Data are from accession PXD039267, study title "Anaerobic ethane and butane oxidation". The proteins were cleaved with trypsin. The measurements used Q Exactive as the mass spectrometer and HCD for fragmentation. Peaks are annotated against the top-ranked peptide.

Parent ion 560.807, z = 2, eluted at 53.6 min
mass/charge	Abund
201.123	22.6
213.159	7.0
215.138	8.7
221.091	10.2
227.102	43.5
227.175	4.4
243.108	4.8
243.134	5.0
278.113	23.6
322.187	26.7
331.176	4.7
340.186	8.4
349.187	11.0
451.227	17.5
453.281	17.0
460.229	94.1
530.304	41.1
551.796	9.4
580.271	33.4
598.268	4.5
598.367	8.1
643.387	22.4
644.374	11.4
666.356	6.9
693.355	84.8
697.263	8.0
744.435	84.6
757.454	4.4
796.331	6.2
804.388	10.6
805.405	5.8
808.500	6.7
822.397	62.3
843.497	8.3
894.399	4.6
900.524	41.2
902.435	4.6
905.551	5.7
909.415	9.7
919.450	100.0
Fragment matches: y5 at 530.304, y6 +L at 643.387, y7 +T at 744.435, y8 +V at 843.497, y9 +G at 900.524, b2 +GY at 221.091, b3 +G at 278.113, internal GNA at 243.108
Best candidate: GYGVTLGNALR
Conf.: 99%
Other possibilities: none
Elemental formula: C49H81N15O15
Neutral mass: 1119.599 Da
Residues the ladder does not order: G1-Y2, G7-R11